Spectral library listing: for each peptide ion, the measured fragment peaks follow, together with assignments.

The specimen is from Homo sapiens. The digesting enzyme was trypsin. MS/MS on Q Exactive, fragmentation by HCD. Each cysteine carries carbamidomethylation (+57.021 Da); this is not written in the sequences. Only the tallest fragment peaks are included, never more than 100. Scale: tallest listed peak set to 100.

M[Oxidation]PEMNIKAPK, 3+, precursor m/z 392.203
	(101.108 : 3) (immonium K)
	(102.055 : 7) (immonium E)
	(104.053 : 4) (immonium M)
	(110.071 : 3)
	(116.071 : 6)
	(125.071 : 3)
	(129.066 : 5)
	(129.096 : 2)
	(129.102 : 100) (y(1)-18)
	(129.108 : 2)
	(130.086 : 21) (y(1)-17)
	(141.102 : 8)
	(147.113 : 31) (y(1))
	(153.102 : 3)
	(155.118 : 5)
	(167.081 : 3)
	(169.097 : 6)
	(173.129 : 3)
	(175.119 : 3)
	(181.097 : 6) (b(2)-64)
	(183.113 : 3)
	(183.149 : 5)
	(187.108 : 3)
	(199.107 : 13)
	(199.181 : 3)
	(200.074 : 4)
	(200.139 : 4)
	(201.123 : 3)
	(211.144 : 7)
	(215.139 : 3)
	(226.155 : 16) (y(2)-18)
	(227.103 : 10)
	(227.139 : 4) (y(2)-17)
	(228.134 : 2)
	(240.134 : 7)
	(242.186 : 4)
	(243.134 : 2)
	(244.165 : 51) (y(2))
	(245.095 : 4) (b(2))
	(246.090 : 4)
	(253.166 : 4)
	(258.145 : 8)
	(271.074 : 5)
	(276.155 : 5)
	(297.191 : 3) (y(3)-18)
	(300.192 : 5)
	(303.881 : 4)
	(308.165 : 6)
	(310.140 : 4) (b(3)-64)
	(314.168 : 12)
	(315.202 : 30) (y(3))
	(324.227 : 3)
	(335.715 : 4) (y(6)^2)
	(341.218 : 9)
	(343.192 : 6) (y(9)^3)
	(347.192 : 3)
	(353.182 : 5)
	(357.123 : 4) (EMN-18 internal)
	(370.870 : 25) (prec-64^3)
	(371.229 : 2)
	(374.138 : 3) (b(3))
	(375.135 : 3) (EMN internal)
	(389.239 : 7)
	(406.228 : 7)
	(420.224 : 3)
	(425.217 : 14)
	(425.286 : 3) (y(4)-18)
	(427.265 : 5) (NIKA internal)
	(431.235 : 4)
	(434.222 : 11)
	(441.180 : 5) (b(4)-64)
	(443.297 : 15) (y(4))
	(447.231 : 5)
	(456.751 : 4) (y(8)-18^2)
	(458.272 : 3)
	(461.743 : 6)
	(470.748 : 20)
	(472.186 : 6) (PEMN internal)
	(482.170 : 3)
	(482.748 : 4)
	(490.746 : 3)
	(491.756 : 3)
	(514.284 : 8) (y(9)^2)
	(527.229 : 3)
	(529.308 : 5)
	(555.222 : 27) (b(5)-64)
	(556.381 : 5) (y(5))
	(558.306 : 5)
	(599.375 : 10)
	(640.311 : 9)
	(651.279 : 3)
	(668.305 : 12) (b(6)-64)
	(669.327 : 5)
	(670.423 : 8) (y(6))
	(685.330 : 8)
	(687.348 : 4)
	(697.332 : 3)
	(796.399 : 2) (b(7)-64)
	(801.464 : 10) (y(7))
	(930.505 : 7) (y(8))
Match probability: 99%